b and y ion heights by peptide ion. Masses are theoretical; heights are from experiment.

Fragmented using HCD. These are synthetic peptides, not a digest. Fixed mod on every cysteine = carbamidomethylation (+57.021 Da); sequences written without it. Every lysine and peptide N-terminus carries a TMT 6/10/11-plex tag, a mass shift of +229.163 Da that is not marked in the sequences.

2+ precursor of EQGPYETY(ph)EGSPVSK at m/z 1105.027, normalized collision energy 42
359.213, 100% [b_1] / 376.276, 49% [y_1] / 463.308, 86% [y_2] / 487.271, 75% [b_2]
544.293, 52% [b_3] / 562.376, 8% [y_3] / 659.429, 86% [y_4] / 746.461, 15% [y_5]
803.482, 24% [y_6] / 804.409, 24% [b_5] / 932.525, 11% [y_7] / 933.452, 31% [b_6]
1034.499, 13% [b_7] / 1175.555, 1% [y_8] / 1276.602, 4% [y_9]

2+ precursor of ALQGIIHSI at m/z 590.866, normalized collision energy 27
110.071, 28% [imm. H] / 132.102, 12% [y_1] / 219.134, 4% [y_2] / 301.207, 2% [b_1]
356.193, 41% [y_3] / 414.291, 1% [b_2] / 469.277, 8% [y_4] / 481.803, 100% [b_7^2]
525.319, 69% [b_8^2] / 542.350, 3% [b_3] / 599.371, 7% [b_4] / 712.456, 29% [b_5]
825.540, 64% [b_6] / 962.598, 2% [b_7]

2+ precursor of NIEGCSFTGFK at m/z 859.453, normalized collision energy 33
344.213, 100% [b_1] / 376.276, 64% [y_1] / 457.297, 53% [b_2] / 523.344, 19% [y_2]
580.366, 48% [y_3] / 586.340, 68% [b_3] / 643.361, 14% [b_4] / 681.413, 33% [y_4]
803.392, 21% [b_5] / 828.482, 19% [y_5] / 890.424, 16% [b_6] / 915.514, 22% [y_6]
1037.492, 12% [b_7] / 1075.544, 7% [y_7] / 1132.566, 35% [y_8] / 1138.540, 11% [b_8]
1195.562, 7% [b_9] / 1261.608, 18% [y_9] / 1342.630, 7% [b_10] / 1374.693, 9% [y_10]

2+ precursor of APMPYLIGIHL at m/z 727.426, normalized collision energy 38
269.161, 100% [y_2] / 301.207, 34% [b_1] / 382.245, 5% [y_3] / 398.260, 5% [b_2]
439.266, 12% [y_4] / 529.301, 45% [b_3] / 552.350, 6% [y_5] / 626.353, 2% [b_4]
661.878, 4% [b_10^2] / 665.434, 1% [y_6] / 789.417, 55% [b_5] / 902.501, 46% [b_6]
925.551, 3% [y_8] / 1015.585, 14% [b_7] / 1072.606, 47% [b_8] / 1153.644, 3% [y_10]
1185.690, 14% [b_9]

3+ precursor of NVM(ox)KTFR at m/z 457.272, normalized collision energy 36
175.119, 100% [y_1] / 322.187, 21% [y_2] / 344.213, 49% [b_1] / 390.750, 12% [y_4^2]
423.235, 8% [y_3] / 443.282, 39% [b_2] / 474.291, 10% [b_4^2] / 524.815, 9% [b_5^2]
598.349, 7% [b_6^2]

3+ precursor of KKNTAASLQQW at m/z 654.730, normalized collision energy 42
205.097, 28% [y_1] / 333.156, 4% [y_2] / 472.847, 3% [b_2^2] / 529.868, 11% [b_3^2]
580.392, 26% [b_4^2] / 587.428, 6% [b_1] / 615.911, 58% [b_5^2] / 651.429, 75% [b_6^2]
694.945, 100% [b_7^2] / 751.487, 12% [b_8^2] / 815.516, 11% [b_9^2]

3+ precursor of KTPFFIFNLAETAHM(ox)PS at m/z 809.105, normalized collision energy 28
203.103, 31% [y_2] / 350.138, 46% [y_3] / 487.197, 31% [y_4] / 540.336, 31% [b_5^2]
596.878, 85% [b_6^2] / 670.413, 54% [b_7^2] / 727.434, 100% [b_8^2] / 783.976, 100% [b_9^2]
819.495, 62% [b_10^2] / 859.361, 23% [y_8] / 884.016, 77% [b_11^2] / 934.540, 38% [b_12^2]
970.058, 69% [b_13^2] / 1038.588, 54% [b_14^2] / 1112.105, 23% [b_15^2]

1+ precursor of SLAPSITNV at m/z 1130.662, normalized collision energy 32
232.129, 2% [y_2] / 317.202, 18% [b_1] / 333.177, 3% [y_3] / 430.286, 48% [b_2]
501.323, 100% [b_3] / 598.376, 4% [b_4] / 630.346, 17% [y_6] / 685.408, 26% [b_5]
701.383, 4% [y_7] / 798.492, 19% [b_6] / 899.540, 10% [b_7] / 1013.583, 8% [b_8]